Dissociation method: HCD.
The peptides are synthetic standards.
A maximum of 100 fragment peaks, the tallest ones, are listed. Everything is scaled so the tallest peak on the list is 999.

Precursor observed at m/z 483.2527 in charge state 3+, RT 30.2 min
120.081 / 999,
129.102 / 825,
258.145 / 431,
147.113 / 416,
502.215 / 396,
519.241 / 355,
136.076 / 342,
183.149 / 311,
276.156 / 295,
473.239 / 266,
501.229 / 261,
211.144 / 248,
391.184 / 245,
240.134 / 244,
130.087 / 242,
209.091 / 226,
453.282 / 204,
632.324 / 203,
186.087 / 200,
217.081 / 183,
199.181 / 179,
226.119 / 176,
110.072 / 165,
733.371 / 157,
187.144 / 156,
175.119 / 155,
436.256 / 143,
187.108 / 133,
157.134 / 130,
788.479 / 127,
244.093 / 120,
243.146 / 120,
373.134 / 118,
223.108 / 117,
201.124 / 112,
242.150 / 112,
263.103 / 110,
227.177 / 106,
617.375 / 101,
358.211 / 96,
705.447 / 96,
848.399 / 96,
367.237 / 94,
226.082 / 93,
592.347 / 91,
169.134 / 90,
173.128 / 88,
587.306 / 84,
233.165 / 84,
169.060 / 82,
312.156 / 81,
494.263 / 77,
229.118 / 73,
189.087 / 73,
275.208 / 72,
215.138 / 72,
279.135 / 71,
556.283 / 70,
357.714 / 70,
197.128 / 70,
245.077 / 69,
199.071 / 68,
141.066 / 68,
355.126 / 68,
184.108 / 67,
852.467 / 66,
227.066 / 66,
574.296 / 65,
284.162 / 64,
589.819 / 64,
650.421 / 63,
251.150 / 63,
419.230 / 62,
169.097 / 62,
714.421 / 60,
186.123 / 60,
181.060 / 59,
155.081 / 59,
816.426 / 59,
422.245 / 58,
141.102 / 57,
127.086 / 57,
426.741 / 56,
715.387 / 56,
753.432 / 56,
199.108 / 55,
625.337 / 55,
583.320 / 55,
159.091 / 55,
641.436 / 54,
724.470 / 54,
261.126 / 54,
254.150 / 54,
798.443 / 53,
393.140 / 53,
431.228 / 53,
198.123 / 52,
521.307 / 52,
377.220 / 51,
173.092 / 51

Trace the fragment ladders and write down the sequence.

Precursor: m/z 483.2527; charge: 3+; neutral mass: 1446.736 Da.

y ions read from the C-terminal end; the starting point is water plus a proton (19.018):
y1 147.113: +128.095 = K
y2 276.156: +129.043 = E
y3 391.184: +115.028 = D
y4 519.241: +128.057 = Q
y5 632.324: +113.083 = L/I
y6 733.371: +101.047 = T
y7 848.399: +115.028 = D
Step from the last y ion to MH+: 599.34 = a gap that this step does not resolve

b fragments, read from the N-terminus, starting with one proton (1.007):
b2 243.146: +242.139 = possibly E + L/I, or K + N
b4 453.282: +210.136 = possibly L/I + P
b ion 816.426: +363.144 = a gap that this step does not resolve

Joining the ladders at b 453.282 and y 848.399: 147.07 = F

Result: <242.139><210.136>FDTLQDEK, incomplete where a mass is shown. Mass does not tell L from I, so L stands for either.

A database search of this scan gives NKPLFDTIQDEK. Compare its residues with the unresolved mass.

The gap of 242.139 is NK, calculated 242.138.
The gap of 210.136 is PL, calculated 210.137.
Its calculated mass is 1446.735 Da, and the precursor gives 1446.736.

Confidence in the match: 0.99
Peak labels:
120.081	immonium F
129.102	y1-H2O
258.145	y2-H2O
147.113	y1
502.215	y4-NH3
519.241	y4
276.156	y2
473.239	internal-PLFD
501.229	y4-H2O
391.184	y3
130.087	y1-NH3
453.282	b4
632.324	y5
226.119	b2-NH3
733.371	y6
436.256	b4-NH3
243.146	b2
373.134	internal-QDE
358.211	internal-PLF
848.399	y7
355.126	internal-QDE-H2O
816.426	b7
583.320	b5-NH3